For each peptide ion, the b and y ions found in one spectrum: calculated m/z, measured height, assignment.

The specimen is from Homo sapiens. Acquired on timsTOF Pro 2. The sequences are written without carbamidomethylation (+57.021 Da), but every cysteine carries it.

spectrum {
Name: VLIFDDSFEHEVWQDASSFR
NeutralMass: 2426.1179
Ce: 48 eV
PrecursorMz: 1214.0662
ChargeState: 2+
# m/z | Abundance (%) | annotation
496.2514 | 29.3 | y4
567.2885 | 100.0 | y5
790.3981 | 13.3 | b7
996.4534 | 62.6 | y8
1332.6107 | 54.7 | b11
1361.6233 | 18.7 | y11
}

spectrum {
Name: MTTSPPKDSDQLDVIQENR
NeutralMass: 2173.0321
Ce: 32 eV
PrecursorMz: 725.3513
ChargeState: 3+
# m/z | Abundance (%) | annotation
546.2631 | 43.0 | y4
659.3471 | 100.0 | y5
708.8192 | 39.7 | b13(2+)
758.4155 | 43.0 | y6
873.4424 | 39.7 | y7
920.9554 | 9.9 | y16(2+)
986.5266 | 21.5 | y8
}

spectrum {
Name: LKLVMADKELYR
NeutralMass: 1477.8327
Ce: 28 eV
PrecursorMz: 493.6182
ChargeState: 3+
# m/z | Abundance (%) | annotation
242.1863 | 60.2 | b2
338.1823 | 72.7 | y2
354.7056 | 35.2 | y5(2+)
355.2704 | 28.9 | b3
412.2191 | 29.7 | y6(2+)
447.7376 | 75.0 | y7(2+)
451.2664 | 34.4 | y3
513.2579 | 100.0 | y8(2+)
562.7921 | 18.0 | y9(2+)
580.3090 | 45.3 | y4
619.3341 | 43.8 | y10(2+)
683.3816 | 68.0 | y11(2+)
708.4039 | 18.0 | y5
823.4308 | 19.5 | y6
894.4680 | 7.8 | y7
1025.5084 | 46.1 | y8
1124.5769 | 54.7 | y9
}

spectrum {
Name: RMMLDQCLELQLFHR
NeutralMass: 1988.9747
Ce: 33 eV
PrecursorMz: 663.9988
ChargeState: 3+
# m/z | Abundance (%) | annotation
312.1779 | 38.2 | y2
324.1538 | 34.1 | b5(2+)
350.6981 | 41.8 | y5(2+)
388.1831 | 58.3 | b6(2+)
407.2401 | 15.3 | y6(2+)
419.1894 | 7.6 | b3
459.2463 | 45.3 | y3
468.1984 | 22.9 | b7(2+)
471.7614 | 29.4 | y7(2+)
524.7405 | 21.8 | b8(2+)
532.2734 | 17.7 | b4
572.3303 | 76.5 | y4
589.2618 | 24.7 | b9(2+)
608.3188 | 15.3 | y9(2+)
645.8038 | 21.8 | b10(2+)
647.3004 | 44.1 | b5
700.3889 | 100.0 | y5
709.8331 | 44.1 | b11(2+)
775.3589 | 5.9 | b6
813.4730 | 52.3 | y6
908.4388 | 28.8 | b14(2+)
935.3896 | 37.1 | b7
942.5156 | 31.2 | y7
1048.4736 | 7.6 | b8
1055.5996 | 21.2 | y8
1177.5162 | 27.1 | b9
1215.6302 | 5.9 | y9
1290.6003 | 24.7 | b10
1418.6589 | 17.1 | b11
1678.8114 | 5.9 | b13
}